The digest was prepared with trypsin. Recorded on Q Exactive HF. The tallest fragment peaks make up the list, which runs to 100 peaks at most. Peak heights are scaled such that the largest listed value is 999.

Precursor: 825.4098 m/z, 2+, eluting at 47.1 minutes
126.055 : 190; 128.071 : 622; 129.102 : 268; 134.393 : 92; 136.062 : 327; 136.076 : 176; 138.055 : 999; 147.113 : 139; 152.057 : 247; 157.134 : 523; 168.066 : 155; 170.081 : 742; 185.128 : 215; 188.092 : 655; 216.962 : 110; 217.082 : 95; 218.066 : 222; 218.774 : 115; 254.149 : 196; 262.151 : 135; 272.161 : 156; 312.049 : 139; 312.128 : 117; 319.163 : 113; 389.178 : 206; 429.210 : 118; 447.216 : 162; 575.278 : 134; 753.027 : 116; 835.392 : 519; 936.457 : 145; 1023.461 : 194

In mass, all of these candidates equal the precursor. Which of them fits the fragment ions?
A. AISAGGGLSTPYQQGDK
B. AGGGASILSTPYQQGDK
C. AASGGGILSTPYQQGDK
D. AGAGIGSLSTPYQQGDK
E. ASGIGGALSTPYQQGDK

Which one? A, AISAGGGLSTPYQQGDK. The number of matched b and y ions is 9 for A, 7 for B, 7 for C, 7 for D and 7 for E.

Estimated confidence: firm
Assigned peaks: 147.113 y1, 319.163 y3, 447.216 y4, 575.278 y5, 835.392 y7, 936.457 y8, 1023.461 y9, 185.128 b2, 272.161 b3, 129.102 y1-H2O, 429.210 y4-H2O, 254.149 b3-H2O, 157.134 a2, 136.076 imm. Y